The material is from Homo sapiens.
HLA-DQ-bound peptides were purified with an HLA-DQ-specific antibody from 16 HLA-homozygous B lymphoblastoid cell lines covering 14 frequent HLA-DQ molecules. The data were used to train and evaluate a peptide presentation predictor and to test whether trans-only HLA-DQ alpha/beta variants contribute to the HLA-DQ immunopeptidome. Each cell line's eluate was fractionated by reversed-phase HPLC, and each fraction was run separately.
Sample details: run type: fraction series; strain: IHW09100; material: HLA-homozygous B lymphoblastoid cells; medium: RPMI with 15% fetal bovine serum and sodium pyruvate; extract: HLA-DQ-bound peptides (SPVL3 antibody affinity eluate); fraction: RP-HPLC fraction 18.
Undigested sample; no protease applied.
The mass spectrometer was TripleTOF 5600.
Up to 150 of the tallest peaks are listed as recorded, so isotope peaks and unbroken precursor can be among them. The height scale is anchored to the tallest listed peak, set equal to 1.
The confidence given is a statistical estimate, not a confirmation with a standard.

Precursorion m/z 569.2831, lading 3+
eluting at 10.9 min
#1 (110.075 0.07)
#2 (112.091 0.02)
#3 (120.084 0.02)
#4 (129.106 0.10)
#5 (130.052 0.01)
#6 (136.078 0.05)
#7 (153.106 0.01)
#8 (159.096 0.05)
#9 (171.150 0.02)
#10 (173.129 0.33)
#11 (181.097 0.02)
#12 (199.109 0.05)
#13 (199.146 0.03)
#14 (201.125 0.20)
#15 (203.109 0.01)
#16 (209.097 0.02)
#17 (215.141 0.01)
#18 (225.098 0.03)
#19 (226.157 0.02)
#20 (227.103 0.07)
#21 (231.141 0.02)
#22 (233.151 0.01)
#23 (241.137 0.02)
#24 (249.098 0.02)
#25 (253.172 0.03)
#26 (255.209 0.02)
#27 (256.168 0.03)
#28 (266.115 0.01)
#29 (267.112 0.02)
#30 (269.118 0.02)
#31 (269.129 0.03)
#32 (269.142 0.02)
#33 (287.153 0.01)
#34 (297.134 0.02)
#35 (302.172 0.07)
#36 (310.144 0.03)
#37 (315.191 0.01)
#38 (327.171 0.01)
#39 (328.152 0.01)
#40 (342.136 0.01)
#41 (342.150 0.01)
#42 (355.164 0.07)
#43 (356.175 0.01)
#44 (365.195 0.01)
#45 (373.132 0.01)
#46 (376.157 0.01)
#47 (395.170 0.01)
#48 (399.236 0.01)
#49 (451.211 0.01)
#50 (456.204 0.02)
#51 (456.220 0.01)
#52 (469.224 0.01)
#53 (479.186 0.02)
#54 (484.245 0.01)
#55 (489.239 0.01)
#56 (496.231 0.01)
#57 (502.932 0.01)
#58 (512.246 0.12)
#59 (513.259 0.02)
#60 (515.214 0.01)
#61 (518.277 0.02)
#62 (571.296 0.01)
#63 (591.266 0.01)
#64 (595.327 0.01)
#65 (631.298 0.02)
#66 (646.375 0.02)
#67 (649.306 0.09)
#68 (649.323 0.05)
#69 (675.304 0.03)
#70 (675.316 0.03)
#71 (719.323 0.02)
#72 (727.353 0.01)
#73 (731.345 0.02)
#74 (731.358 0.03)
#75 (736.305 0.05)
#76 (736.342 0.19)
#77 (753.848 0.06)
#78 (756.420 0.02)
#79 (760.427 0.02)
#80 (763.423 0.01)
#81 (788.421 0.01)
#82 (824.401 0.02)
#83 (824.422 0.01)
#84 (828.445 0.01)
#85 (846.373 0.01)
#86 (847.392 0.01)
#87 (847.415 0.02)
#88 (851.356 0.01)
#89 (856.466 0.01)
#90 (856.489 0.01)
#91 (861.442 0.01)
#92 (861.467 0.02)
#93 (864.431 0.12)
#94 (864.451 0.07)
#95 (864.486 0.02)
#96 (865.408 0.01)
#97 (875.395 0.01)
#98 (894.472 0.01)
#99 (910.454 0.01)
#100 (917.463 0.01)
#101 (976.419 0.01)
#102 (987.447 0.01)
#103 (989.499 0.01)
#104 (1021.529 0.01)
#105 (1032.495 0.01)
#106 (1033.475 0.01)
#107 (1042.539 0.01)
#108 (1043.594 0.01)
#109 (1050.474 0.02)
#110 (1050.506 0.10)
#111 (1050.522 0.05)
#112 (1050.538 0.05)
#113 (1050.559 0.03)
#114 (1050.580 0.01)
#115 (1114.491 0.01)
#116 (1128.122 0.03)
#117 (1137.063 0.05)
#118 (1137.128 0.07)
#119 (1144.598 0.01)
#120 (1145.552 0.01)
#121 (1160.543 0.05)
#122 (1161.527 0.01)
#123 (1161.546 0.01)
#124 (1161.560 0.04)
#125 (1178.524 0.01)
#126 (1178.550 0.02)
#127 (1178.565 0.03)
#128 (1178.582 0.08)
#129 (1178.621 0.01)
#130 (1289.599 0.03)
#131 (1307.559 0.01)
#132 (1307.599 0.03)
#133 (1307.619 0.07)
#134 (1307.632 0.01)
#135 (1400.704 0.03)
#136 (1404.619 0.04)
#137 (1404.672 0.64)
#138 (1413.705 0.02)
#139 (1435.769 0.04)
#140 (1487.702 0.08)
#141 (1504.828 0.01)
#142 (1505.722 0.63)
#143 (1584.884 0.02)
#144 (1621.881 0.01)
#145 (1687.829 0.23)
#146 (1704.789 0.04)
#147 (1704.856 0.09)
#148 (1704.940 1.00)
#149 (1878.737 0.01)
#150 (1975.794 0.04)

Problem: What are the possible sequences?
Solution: SLTPEQWKSHRSYS [0.99]

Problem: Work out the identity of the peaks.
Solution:
imm. Y 136.078
a(2) 173.129
int. TP-H2O 181.097
int. TP 199.109
b(2) 201.125
int. LT 215.141
int. SH 225.098
int. PE 227.103
y(2) 269.118
b(3) 302.172
int. TPE 328.152
int. PEQ 355.164
y(4) 512.246
y(5)-H2O 631.298
y(5) 649.306
y(6)-NH3 719.323
y(6) 736.342
b(7)-H2O 824.401
y(7)-NH3 847.415
y(7) 864.431
y(8)-H2O 1032.495
y(8)-NH3 1033.475
y(8) 1050.506
y(9)-H2O 1160.543
y(9)-NH3 1161.527
y(9)-H2O iso1 1161.546
y(9) 1178.565
y(10)-H2O 1289.599
y(10) 1307.619
y(11) 1404.672
y(12)-H2O 1487.702
y(12) 1505.722

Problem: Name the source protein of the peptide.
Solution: Immunoglobulin lambda-1 light chain (P0DOX8), residues 183 to 196 (other genes whose proteins hold it: 5).

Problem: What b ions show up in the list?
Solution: b2 and b3.

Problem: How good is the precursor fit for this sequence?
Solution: We calculate m/z 569.2813, so the error is +3.2 ppm.